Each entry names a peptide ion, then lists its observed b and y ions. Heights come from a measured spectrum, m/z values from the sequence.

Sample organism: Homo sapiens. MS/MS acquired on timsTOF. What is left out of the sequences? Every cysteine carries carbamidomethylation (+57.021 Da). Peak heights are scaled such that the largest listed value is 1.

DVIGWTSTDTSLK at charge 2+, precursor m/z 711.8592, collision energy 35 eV
215.103,0.61 = b2
328.187,0.20 = b3
347.229,0.25 = y3
385.208,0.65 = b4
563.304,0.63 = y5
571.287,0.25 = b5
664.351,0.68 = y6
672.335,0.66 = b6
751.383,0.30 = y7
852.431,1.00 = y8
1038.510,0.45 = y9
1095.532,0.53 = y10

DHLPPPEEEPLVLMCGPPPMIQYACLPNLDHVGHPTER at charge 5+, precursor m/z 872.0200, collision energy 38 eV
253.093,0.19 = b2
329.171,0.40 = b6^2+
366.177,0.65 = b3
405.209,0.28 = y3
458.214,0.46 = b8^2+
463.230,0.31 = b4
466.738,0.22 = y8^2+
502.262,0.53 = y4
522.735,0.51 = b9^2+
524.252,0.21 = y9^2+
560.283,0.25 = b5
571.262,0.91 = b10^2+
627.804,0.67 = b11^2+
637.815,0.45 = y11^2+
639.321,0.26 = y5
657.336,0.37 = b6
677.338,0.76 = b12^2+
686.342,0.71 = y12^2+
696.342,0.21 = y6
733.880,1.00 = b13^2+
742.884,0.34 = y13^2+
786.378,0.28 = b7
795.411,0.39 = y7
799.400,0.08 = b14^2+
822.899,0.36 = y14^2+
858.418,0.41 = y15^2+
879.415,0.74 = b15^2+
907.926,0.27 = b16^2+
915.421,0.27 = b8
932.470,0.09 = y8
939.949,0.51 = y16^2+
1003.979,0.52 = y17^2+
1004.979,0.32 = b18^2+
1044.463,0.54 = b9
1047.497,0.13 = y9
1053.505,0.37 = b19^2+
1060.521,0.36 = y18^2+
1119.026,0.21 = b20^2+
1126.041,0.20 = y19^2+
1141.516,0.18 = b10
1160.581,0.17 = y10
1174.567,0.24 = y20^2+
1175.568,0.17 = b21^2+
1223.094,0.38 = y21^2+
1239.597,0.24 = b22^2+
1254.600,0.26 = b11
1271.620,0.34 = y22^2+
1274.624,0.17 = y11
1300.131,0.35 = y23^2+
1321.129,0.26 = b23^2+
1353.668,0.12 = b12
1356.647,0.22 = b24^2+
1371.676,0.15 = y12
1445.666,0.25 = y25^2+
1466.753,0.14 = b13
1484.760,0.26 = y13
1541.731,0.25 = b27^2+
1551.743,0.19 = y27^2+
1644.791,0.18 = y14

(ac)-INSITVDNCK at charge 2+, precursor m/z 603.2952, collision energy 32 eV
270.145,0.18 = b2
307.143,0.23 = y2
357.177,0.17 = b3
421.186,0.26 = y3
470.261,0.32 = b4
536.213,0.46 = y4
571.309,0.26 = b5
635.282,0.21 = y5
736.329,1.00 = y6
785.404,0.35 = b7
849.413,0.24 = y7
936.445,0.16 = y8
1050.488,0.24 = y9

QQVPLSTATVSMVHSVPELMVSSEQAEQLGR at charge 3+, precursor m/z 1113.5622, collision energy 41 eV
257.124,0.78 = b2
356.193,0.61 = b3
473.283,0.46 = y4
566.330,0.67 = b5
673.363,0.51 = y6
801.421,0.46 = y7
833.435,0.56 = b16^2+
837.412,0.81 = y15^2+
930.462,0.34 = y8
998.991,0.69 = y18^2+
1017.496,0.67 = y9
1025.563,0.73 = b10
1048.526,0.27 = y19^2+
1068.545,0.43 = b20^2+
1104.528,0.21 = y10
1114.046,0.29 = y20^2+
1203.596,0.71 = y11
1205.111,1.00 = b23^2+
1492.247,0.58 = y28^2+

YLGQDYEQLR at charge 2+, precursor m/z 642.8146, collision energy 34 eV
277.155,0.14 = b2
288.203,0.02 = y2
334.176,0.03 = b3
416.262,0.10 = y3
462.235,0.03 = b4
545.304,0.15 = y4
577.262,0.03 = b5
708.367,0.34 = y5
740.325,0.02 = b6
823.394,0.40 = y6
869.368,0.04 = b7
951.453,0.16 = y7
997.426,0.03 = b8
1008.474,1.00 = y8
1110.510,0.04 = b9
1121.559,0.08 = y9

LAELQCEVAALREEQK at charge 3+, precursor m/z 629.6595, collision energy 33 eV
275.171,0.25 = y2
314.171,0.53 = b3
404.214,0.69 = y3
427.255,0.73 = b4
437.243,0.78 = y7^2+
586.817,0.41 = y10^2+
666.832,1.00 = y11^2+
689.358,0.34 = y5
715.344,0.33 = b6
730.862,0.49 = y12^2+
787.404,0.51 = y13^2+
802.442,0.16 = y6
851.925,0.31 = y14^2+
873.479,0.36 = y7
887.444,0.92 = y15^2+
944.516,0.25 = y8
1043.584,0.33 = y9
1085.530,0.64 = b10
1172.627,0.25 = y10
1332.658,0.26 = y11
1460.716,0.40 = y12

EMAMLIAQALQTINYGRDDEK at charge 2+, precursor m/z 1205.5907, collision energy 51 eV
276.155,1.00 = y2
391.182,0.76 = y3
888.432,0.54 = b8
1072.553,0.29 = b10
1200.612,0.28 = b11
1210.570,0.37 = y10

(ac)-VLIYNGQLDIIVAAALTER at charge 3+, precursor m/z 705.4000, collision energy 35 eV
586.338,0.45 = y11^2+
642.880,0.44 = y12^2+
706.909,0.33 = y13^2+
792.441,0.21 = y15^2+
830.441,0.31 = b7
830.473,1.00 = y8
943.525,0.39 = b8
943.557,0.83 = y9
1056.641,0.23 = y10
1058.552,0.13 = b9
1171.636,0.15 = b10
1171.668,0.40 = y11
1284.720,0.29 = b11
1284.752,0.17 = y12